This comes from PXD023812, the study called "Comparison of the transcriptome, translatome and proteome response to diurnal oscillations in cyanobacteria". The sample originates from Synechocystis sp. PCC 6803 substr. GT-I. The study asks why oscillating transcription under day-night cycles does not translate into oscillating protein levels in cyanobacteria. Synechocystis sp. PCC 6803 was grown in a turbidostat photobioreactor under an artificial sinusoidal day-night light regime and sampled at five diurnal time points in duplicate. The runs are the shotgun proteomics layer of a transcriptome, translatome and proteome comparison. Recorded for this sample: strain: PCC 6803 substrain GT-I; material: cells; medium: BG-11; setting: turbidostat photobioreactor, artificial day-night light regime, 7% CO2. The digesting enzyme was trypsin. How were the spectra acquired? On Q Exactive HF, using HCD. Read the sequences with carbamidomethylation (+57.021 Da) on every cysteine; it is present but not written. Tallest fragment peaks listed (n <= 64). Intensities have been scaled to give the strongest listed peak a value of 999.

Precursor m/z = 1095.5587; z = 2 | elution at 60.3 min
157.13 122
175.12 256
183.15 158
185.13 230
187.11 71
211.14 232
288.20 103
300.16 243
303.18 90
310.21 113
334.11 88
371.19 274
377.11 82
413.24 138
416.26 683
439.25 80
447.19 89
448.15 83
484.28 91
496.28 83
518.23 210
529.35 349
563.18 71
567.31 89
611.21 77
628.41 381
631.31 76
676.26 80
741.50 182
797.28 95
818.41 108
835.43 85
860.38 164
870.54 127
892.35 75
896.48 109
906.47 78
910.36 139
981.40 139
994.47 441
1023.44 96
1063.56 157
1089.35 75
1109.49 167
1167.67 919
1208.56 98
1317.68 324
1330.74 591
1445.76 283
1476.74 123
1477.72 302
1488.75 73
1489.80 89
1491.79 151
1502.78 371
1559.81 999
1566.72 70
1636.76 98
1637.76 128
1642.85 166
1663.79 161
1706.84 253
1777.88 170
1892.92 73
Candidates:
- IALDAM(ox)GGDYAPEEIVIGAIR (secure)
Modified residues: oxidation on M6
Theoretical neutral mass: 2189.1038 Da
Mass error: -0.4 ppm
Matched intensity: 64%
Backbone bonds with an ion: 16 of 20
Protein: Phosphate acyltransferase (plsX, P73950)
Position in protein: 8-28
Residues whose order the peaks leave open: I1-A2, A11-E13, G18-A19
Identified fragments: 1559.81 = y15+ | 1167.67 = y11+ | 416.26 = y4+ | 1330.74 = y12+ | 628.41 = y6+ | 1502.78 = y14+ | 529.35 = y5+ | 1445.76 = y13+ | 371.19 = int(ALDA) | 175.12 = y1+ | 1706.84 = y16+ | 300.16 = int(ALD) | 185.13 = b2+ | 741.50 = y7+ | 1777.88 = y17+ | 1642.85 = y16-CH4SO+ | 860.38 = b9+ | 1063.56 = parent-CH4SO++ | 413.24 = b4+ | 870.54 = y8+ | 157.13 = a2+ | 288.20 = y2+ | 1023.44 = b10+ | 484.28 = b5+ | 447.19 = int(LDAM(ox)) | 567.31 = b6-CH4SO+ | 334.11 = int(DAM(ox)) | 377.11 = int(M(ox)GGD) | 631.31 = b6+ | 1892.92 = y18+